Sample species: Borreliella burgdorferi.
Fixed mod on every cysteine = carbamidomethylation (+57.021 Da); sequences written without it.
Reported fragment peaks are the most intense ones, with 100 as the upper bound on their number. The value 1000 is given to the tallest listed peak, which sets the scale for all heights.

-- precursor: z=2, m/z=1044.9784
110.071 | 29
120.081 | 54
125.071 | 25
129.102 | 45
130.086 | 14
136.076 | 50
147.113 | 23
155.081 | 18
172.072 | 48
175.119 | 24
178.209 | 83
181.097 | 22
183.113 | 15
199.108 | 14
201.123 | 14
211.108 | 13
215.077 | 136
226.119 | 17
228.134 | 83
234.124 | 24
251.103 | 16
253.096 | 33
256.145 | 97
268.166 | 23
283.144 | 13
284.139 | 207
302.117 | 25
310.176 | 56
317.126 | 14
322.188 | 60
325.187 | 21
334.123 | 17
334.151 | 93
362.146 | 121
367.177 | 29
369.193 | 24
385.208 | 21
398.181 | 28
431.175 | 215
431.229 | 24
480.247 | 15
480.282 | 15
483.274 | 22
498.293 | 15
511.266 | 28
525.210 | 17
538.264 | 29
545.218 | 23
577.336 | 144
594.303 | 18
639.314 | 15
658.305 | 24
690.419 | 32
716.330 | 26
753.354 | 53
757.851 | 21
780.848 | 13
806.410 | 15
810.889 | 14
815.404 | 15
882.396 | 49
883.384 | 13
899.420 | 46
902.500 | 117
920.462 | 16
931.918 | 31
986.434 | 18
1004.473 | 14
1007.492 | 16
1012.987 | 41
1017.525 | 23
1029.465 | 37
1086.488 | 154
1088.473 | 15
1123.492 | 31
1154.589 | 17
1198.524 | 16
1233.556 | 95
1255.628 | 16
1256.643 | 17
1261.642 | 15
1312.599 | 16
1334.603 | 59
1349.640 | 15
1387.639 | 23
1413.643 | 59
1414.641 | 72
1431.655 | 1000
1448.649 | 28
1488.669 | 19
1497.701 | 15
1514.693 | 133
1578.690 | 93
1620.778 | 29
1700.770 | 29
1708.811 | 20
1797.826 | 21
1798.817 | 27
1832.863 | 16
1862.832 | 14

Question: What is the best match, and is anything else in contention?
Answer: INPWM[Oxidation]PTFGFENTSEFR
How sure: 99%
Other contenders: none close

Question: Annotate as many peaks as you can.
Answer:
1431.66 y12+
431.18 int. PWM[Oxidation]
284.14 int. PW
1086.49 y9+
1514.69 y13-CH4SO+
256.15 int. PW-CO
1233.56 y10+
1578.69 y13+
228.13 b2+
1414.64 y12-NH3+
322.19 y2+
1413.64 y12-H2O+
1334.60 y11+
120.08 Imm-F
753.35 y6+
882.40 y7+
1012.99 prec-CH4SO++
1029.47 y8+
1700.77 y14-CH4SO+
538.26 y4+
398.18 int. NPW
511.27 b4+
1798.82 y15-CH4SO+ isotope
716.33 y12++
658.31 b5+
175.12 y1+
545.22 int. NPWM[Oxidation]
483.27 a4+
181.10 int. PT-H2O
1797.83 y15-CH4SO+
325.19 b3+
594.30 b5-CH4SO+
334.12 int. WM[Oxidation]
639.31 y5+
199.11 int. PT
211.11 b2-NH3+
883.38 y7+ isotope
780.85 y13-H2O++

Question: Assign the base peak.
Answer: It is y12+ at m/z 1431.655: the last 12 residues (PTFGFENTSEFR), charge 1+.

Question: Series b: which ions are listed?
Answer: b2, b3, b4 and b5.